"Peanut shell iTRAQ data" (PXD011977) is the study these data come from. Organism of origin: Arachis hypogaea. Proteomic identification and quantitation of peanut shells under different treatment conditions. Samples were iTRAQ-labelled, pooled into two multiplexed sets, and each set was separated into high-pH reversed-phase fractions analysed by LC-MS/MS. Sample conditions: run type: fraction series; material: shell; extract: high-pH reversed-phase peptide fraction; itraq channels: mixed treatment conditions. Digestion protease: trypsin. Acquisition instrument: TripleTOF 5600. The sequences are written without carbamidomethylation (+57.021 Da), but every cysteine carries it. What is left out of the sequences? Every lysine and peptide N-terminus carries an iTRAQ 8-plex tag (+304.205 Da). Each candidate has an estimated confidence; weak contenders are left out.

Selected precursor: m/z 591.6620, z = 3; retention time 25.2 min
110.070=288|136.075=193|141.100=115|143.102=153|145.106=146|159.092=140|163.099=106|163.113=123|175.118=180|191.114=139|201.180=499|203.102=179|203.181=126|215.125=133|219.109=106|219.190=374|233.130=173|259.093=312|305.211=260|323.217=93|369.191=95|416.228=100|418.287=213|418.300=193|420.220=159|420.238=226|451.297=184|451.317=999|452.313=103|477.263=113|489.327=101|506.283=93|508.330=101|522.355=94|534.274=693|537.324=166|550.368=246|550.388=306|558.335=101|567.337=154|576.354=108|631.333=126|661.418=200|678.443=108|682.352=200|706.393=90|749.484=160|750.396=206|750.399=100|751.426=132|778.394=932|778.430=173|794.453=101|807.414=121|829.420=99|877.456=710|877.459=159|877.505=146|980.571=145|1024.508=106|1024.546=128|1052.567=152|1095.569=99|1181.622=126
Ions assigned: 305.211 [tag ion] | 420.238 [b1] | 451.317 [y1] | 477.263 [b2] | 506.283 [a3] | 534.274 [b3] | 550.388 [y2] | 631.333 [b4] | 661.418 [y3-NH3] | 678.443 [y3] | 749.484 [y4] | 778.394 [b5] | 877.459 [b6] | 1024.546 [b7] | 1095.569 [b8]
What it could be:
* DGGPFVFAQVK: secure
Modified residues: only the fixed ones; Formula: C69[13C]14H129N19[15N]2O21; Calculated monoisotopic mass: 1772.0082 Da; Order taken from the database: none